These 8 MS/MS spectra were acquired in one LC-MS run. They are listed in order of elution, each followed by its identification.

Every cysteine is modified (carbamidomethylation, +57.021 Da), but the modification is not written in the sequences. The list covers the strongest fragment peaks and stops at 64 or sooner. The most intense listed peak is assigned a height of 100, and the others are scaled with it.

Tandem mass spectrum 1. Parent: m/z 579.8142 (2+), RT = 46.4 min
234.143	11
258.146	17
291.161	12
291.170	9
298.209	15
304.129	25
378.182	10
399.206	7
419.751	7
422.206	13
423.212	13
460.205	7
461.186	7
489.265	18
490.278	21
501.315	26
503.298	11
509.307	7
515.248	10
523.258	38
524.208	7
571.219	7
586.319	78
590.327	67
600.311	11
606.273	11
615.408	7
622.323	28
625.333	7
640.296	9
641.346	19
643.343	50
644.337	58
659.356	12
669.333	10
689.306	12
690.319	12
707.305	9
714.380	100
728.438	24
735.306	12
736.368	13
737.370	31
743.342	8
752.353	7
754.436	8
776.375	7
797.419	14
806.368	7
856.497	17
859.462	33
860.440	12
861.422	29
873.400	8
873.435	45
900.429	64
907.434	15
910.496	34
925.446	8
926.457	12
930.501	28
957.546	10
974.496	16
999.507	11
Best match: AILM[+15.9949]AGPPSTGK (confidence 99%)
Bonds covered: 6 of 11; Organism: Schizosaccharomyces pombe; Neutral mass: 1157.614 Da
Explained peaks:
298.209: b3
422.206: y9-H2O^2
489.265: y5
509.307: b6-CH4SO
586.319: y6
625.333: y7-H2O
643.343: y7
714.380: y8
797.419: y9-CH4SO
861.422: y9
910.496: y10-CH4SO
974.496: y10

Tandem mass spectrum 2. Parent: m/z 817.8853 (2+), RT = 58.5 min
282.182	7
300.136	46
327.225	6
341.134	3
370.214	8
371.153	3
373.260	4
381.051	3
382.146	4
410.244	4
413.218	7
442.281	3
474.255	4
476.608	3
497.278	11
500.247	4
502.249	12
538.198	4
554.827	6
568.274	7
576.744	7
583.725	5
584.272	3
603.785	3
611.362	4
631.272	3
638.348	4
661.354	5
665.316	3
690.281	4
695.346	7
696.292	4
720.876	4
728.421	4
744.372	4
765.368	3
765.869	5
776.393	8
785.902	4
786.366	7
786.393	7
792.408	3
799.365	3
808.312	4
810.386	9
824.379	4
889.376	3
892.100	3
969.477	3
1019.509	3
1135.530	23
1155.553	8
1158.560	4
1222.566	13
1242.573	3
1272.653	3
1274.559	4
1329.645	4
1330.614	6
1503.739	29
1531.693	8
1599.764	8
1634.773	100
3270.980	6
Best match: MPALSPTM[+15.9949]EEGNITK (confidence 90%)
Bonds covered: 6 of 14; Organism: Schizosaccharomyces pombe; Neutral mass: 1633.756 Da
Explained peaks:
282.182: internal-PAL
300.136: b3
413.218: b4
500.247: b5
568.274: y10^2
661.354: y6
1135.530: y10
1158.560: y11-CH4SO
1222.566: y11
1274.559: b12
1503.739: y14
1634.773: precursor

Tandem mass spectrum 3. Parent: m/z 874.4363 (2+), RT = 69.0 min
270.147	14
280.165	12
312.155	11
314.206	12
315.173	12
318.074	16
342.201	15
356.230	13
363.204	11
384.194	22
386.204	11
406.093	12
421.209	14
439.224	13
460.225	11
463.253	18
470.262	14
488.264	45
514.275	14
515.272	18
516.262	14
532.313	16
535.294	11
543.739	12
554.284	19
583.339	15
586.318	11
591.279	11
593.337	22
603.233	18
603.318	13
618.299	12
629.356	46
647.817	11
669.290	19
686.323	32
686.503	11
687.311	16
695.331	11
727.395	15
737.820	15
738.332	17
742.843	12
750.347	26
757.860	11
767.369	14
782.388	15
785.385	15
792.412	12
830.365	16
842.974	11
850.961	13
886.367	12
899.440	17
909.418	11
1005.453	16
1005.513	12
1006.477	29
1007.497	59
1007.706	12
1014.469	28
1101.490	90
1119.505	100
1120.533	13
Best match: TLTFAISDGGVPNNEGR (confidence 90%)
Bonds covered: 7 of 16; Organism: Schizosaccharomyces pombe; Neutral mass: 1746.858 Da
Explained peaks:
463.253: b4
629.356: b6-H2O
669.290: y6-NH3
686.323: y6
767.369: y15^2
785.385: y7
899.440: y9
1014.469: y10
1101.490: y11

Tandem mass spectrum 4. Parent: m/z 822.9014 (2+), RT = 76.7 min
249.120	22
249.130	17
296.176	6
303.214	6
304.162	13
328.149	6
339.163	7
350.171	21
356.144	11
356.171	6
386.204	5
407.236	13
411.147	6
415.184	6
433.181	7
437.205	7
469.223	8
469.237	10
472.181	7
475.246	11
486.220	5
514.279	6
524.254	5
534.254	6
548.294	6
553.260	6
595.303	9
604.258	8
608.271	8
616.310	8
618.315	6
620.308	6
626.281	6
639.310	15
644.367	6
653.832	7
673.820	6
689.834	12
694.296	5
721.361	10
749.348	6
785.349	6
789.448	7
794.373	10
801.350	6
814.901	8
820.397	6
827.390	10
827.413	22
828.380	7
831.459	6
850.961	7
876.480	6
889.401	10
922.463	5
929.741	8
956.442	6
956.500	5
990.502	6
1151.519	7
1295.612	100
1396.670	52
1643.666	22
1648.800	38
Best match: TFTPEEISSM[+15.9949]VLM[+15.9949]K (confidence 90%)
Bonds covered: 4 of 13; Organism: Schizosaccharomyces pombe; Neutral mass: 1643.788 Da
Explained peaks:
249.120: b2
328.149: internal-TPE
350.171: b3
356.144: internal-PEE
407.236: y3
639.310: y11-H2O^2
689.834: y12-H2O^2
827.390: y7
876.480: y8-CH4SO
922.463: y8-H2O
1295.612: y11
1396.670: y12

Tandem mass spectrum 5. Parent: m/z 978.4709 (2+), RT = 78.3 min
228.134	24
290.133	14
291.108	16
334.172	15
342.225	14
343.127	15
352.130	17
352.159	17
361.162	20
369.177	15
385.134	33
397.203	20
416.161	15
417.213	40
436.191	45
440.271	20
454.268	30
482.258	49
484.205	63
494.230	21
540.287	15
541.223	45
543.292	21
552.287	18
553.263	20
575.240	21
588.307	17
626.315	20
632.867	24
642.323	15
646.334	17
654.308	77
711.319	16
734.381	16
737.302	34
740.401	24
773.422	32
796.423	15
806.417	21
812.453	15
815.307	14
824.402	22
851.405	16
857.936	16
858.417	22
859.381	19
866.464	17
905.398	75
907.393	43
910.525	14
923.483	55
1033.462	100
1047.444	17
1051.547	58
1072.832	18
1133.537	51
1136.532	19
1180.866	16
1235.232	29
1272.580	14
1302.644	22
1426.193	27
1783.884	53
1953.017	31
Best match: GDPDVGIGLVGAPACGDVMR (confidence 99%)
Bonds covered: 10 of 19; Organism: Schizosaccharomyces pombe; Neutral mass: 1954.927 Da
Explained peaks:
228.134: internal-GIG
369.177: internal-PDVG
385.134: b4
482.258: internal-PDVGI
484.205: b5
541.223: b6
626.315: a7
654.308: b7
711.319: b8
737.302: y6
796.423: a9
806.417: b9-H2O
824.402: b9
905.398: y8
923.483: b10
1033.462: y10
1051.547: b12
1302.644: y13
1783.884: y18

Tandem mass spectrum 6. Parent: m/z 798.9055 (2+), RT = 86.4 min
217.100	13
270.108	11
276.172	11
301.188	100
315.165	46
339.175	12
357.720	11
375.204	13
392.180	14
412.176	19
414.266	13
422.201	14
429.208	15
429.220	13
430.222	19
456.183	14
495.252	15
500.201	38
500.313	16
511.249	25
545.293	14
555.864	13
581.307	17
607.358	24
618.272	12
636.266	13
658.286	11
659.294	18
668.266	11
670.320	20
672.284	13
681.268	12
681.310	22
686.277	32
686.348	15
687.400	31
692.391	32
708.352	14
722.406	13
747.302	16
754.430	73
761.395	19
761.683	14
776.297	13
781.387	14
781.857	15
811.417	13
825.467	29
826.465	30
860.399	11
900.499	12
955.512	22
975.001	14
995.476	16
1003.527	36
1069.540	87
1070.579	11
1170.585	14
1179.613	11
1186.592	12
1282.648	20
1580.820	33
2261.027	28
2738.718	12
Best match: TNVNVDEAFFTLAR (confidence 90%)
Bonds covered: 6 of 13; Organism: Schizosaccharomyces pombe; Neutral mass: 1595.796 Da
Explained peaks:
315.165: b3
429.208: b4
511.249: b5-NH3
607.358: y5
754.430: y6
825.467: y7
826.465: y7 13C
1069.540: y9
1282.648: y11

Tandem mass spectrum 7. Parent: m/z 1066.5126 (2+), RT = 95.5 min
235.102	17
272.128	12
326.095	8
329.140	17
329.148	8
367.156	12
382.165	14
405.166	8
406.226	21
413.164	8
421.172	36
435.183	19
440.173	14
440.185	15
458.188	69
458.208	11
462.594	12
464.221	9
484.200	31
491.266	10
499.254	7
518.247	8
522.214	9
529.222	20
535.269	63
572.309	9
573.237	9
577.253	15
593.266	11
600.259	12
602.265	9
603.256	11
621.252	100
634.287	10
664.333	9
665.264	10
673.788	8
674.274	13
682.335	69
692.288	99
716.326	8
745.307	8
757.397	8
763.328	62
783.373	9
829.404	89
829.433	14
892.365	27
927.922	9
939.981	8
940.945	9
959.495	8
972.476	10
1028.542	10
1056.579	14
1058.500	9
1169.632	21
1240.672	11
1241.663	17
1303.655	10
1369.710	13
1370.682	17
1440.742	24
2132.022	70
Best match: ADAEAYAAEANLLFFETSAK (confidence 99%)
Bonds covered: 10 of 19; Organism: Schizosaccharomyces pombe; Neutral mass: 2131.011 Da
Explained peaks:
406.226: y4
440.173: b5-H2O
458.188: b5
518.247: y5-NH3
535.269: y5
621.252: b6
664.333: y6-H2O
674.274: b7-H2O
682.335: y6
692.288: b7
745.307: b8-H2O
763.328: b8
829.404: y7
892.365: b9
1169.632: y10
1240.672: y11
1369.710: y12
1440.742: y13
2132.022: precursor

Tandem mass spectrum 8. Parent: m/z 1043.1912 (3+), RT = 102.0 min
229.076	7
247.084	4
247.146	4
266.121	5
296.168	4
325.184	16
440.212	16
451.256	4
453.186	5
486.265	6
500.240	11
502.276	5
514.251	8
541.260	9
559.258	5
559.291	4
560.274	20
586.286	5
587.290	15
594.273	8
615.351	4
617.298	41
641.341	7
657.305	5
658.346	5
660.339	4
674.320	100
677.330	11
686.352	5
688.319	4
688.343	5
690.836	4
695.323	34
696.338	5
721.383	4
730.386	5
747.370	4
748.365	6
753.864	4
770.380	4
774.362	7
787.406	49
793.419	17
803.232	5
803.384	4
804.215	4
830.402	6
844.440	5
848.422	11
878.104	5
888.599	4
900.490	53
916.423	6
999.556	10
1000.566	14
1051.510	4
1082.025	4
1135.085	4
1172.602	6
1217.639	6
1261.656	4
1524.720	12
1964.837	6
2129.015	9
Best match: TYLTDTPLNTSSFTPVQDFVILGGGQEAR (confidence 90%)
Bonds covered: 10 of 28; Organism: Schizosaccharomyces pombe; Neutral mass: 3126.552 Da
Explained peaks:
247.146: internal-FV
325.184: internal-PLN
440.212: internal-PVQD
560.274: y5
594.273: b5
617.298: y6
674.320: y7
686.352: y13-H2O^2
695.323: b6
770.380: y8-NH3
774.362: b7-H2O
787.406: y8
793.419: y15^2
900.490: y9
999.556: y10
1261.656: y12
1524.720: b14-H2O
2129.015: b19

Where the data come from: Taxon: Schizosaccharomyces pombe 927. Experimental condition: material: mitochondria; extract: anti-cMyc immunoprecipitate. Protease used: trypsin. Spectrometer: timsTOF Pro.